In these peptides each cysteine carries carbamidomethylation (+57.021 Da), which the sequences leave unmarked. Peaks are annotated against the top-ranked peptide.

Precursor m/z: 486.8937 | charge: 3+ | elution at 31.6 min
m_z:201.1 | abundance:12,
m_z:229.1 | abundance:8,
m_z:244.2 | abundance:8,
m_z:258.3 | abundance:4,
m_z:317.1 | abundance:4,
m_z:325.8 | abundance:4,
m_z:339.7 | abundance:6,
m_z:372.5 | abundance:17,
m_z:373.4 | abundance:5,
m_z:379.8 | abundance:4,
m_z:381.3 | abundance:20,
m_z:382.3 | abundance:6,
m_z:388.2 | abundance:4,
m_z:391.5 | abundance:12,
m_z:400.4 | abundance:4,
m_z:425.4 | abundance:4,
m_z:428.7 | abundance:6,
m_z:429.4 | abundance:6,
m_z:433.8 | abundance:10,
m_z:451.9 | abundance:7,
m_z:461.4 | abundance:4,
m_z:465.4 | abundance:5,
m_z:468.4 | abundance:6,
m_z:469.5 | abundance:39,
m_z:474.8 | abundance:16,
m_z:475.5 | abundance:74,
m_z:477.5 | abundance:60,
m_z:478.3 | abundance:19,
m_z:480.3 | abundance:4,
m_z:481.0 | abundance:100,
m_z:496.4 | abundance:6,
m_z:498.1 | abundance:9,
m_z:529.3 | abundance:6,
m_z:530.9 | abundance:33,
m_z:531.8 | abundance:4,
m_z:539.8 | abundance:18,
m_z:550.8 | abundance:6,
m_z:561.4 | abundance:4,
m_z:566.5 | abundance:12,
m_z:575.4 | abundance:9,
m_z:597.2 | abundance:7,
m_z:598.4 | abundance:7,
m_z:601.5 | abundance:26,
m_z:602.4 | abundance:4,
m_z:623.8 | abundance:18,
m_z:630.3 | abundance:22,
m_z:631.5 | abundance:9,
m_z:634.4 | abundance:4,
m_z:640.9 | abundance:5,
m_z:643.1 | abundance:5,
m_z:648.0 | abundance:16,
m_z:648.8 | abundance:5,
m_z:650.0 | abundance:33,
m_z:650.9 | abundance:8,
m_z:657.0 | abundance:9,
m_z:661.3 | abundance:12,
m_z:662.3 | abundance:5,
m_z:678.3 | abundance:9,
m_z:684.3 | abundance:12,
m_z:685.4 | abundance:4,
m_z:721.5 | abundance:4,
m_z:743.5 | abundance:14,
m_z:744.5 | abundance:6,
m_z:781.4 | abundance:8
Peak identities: 381.3 y_3, 496.4 y_4, 597.2 y_5, 684.3 y_6, 781.4 y_7, 391.5 y_7(2+), 550.8 y_9(2+), 601.5 y_10(2+), 650.0 y_11(2+), 433.8 y_11(3+), 678.3 b_5, 388.2 b_6(2+), 539.8 b_9(2+), 575.4 b_10(2+), 657.0 b_11(2+), 498.1 b_4-NH3, 661.3 b_5-NH3, 530.9 b_9-H2O(2+), 566.5 b_10-H2O(2+), 648.0 b_11-H2O(2+), 481.0 prec-H2O(3+), 382.3 y_3 13C, 662.3 b_5-NH3 13C, 685.4 y_6 13C
Ranked matches:
- CPTRYPSTDAYK (confidence 0.99)
Formula: C63H95N17O21S
Matched intensity: 46%
Bond coverage: 10 of 11
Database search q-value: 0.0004

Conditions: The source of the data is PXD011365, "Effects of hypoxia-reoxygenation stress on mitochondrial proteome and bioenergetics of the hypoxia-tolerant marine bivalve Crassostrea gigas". Species of origin: Magallana gigas. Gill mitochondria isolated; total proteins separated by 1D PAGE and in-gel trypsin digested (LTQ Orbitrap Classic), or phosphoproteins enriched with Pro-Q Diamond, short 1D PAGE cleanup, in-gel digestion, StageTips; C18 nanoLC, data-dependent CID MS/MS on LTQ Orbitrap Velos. Experimental condition: material: gill mitochondria; extract: phosphoprotein-enriched mitochondrial proteins. Enzymatic digestion was performed using trypsin. The method of fragmentation was CID. Expect fragment mass errors of up to 0.5 m/z.